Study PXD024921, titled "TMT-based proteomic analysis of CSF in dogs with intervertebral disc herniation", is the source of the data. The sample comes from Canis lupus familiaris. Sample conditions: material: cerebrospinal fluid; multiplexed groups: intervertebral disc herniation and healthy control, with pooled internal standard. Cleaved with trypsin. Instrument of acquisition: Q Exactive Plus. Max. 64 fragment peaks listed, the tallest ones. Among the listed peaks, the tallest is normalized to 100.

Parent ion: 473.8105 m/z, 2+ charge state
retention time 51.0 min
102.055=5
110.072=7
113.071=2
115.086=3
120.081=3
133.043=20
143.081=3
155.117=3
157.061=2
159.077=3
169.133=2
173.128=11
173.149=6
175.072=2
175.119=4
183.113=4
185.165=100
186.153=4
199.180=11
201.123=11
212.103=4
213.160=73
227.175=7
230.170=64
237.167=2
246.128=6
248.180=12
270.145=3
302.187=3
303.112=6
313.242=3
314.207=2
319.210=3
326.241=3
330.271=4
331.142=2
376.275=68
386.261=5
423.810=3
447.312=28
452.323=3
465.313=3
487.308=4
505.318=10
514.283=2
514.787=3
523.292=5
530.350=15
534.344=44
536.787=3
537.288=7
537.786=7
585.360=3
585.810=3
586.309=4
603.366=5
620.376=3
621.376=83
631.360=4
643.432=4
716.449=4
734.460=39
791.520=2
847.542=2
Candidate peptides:
1. VLLSSAK(+229.16) - almost certain, 99%
PTMs: a TMT 6/10/11-plex tag on K7
Elemental formula: C40[13C]4H80N9[15N]O12
Theoretical neutral mass: 945.6062 Da
Intensity explained: 74%
Backbone bonds with an ion: 6 of 6
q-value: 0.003
Peaks accounted for:
a2: 185.165
y4: 621.376
b2: 213.160
y1: 376.275
tag ion: 230.170
y3: 534.344
y5: 734.460
y2: 447.312
int LL-CO: 199.180
int LS-CO: 173.128
int LS: 201.123
int LL: 227.175
y4-H2O: 603.366
int LS-H2O: 183.113
y5-H2O: 716.449
y4-H2O(2+): 302.187
b3: 326.241
int SA: 159.077
int SS-H2O: 157.061
int LLS: 314.207
int SS: 175.072
y6: 847.542